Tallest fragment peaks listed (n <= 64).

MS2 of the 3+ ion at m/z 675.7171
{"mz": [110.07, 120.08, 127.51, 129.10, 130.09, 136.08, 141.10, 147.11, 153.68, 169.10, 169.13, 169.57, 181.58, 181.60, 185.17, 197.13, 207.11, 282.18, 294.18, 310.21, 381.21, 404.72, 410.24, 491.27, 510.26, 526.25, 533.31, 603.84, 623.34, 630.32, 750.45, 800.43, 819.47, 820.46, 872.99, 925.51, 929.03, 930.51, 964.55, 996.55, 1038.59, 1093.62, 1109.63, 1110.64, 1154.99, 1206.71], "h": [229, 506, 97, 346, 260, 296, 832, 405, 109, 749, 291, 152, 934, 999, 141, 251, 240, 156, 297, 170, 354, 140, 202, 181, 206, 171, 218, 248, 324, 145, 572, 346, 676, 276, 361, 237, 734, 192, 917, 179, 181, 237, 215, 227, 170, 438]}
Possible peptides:
1. PALEDLRQGLLPVLESFK, 99%
Modified residues: none
Calculated mass: 2024.1306 Da
Precursor error: -0.6 ppm
Matched intensity: 58%
Cleavages seen: 10 of 17
Protein's organism: Homo sapiens
Neutral mass: 2024.129 Da
Residues the ladder does not order: E4-D5, L6-L11, P12-V13
Interpreted peaks:
964.55: y17++
141.10: a2
169.10: b2
929.03: y16++
819.47: y7
750.45: y13++
120.08: Imm-F
1206.71: b11
147.11: y1
381.21: y3
129.10: y1-H2O
623.34: y5
294.18: y2
169.13: PV-CO internal
130.09: y1-NH3
197.13: PV internal
603.84: b11++
510.26: y4
410.24: y7++
526.25: b5
310.21: LPV internal
282.18: b3

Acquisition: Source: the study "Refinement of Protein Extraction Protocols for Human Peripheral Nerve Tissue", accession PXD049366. Organism(s): Homo sapiens. The protease used was trypsin. MS instrument: Orbitrap Eclipse | fragmentation: HCD.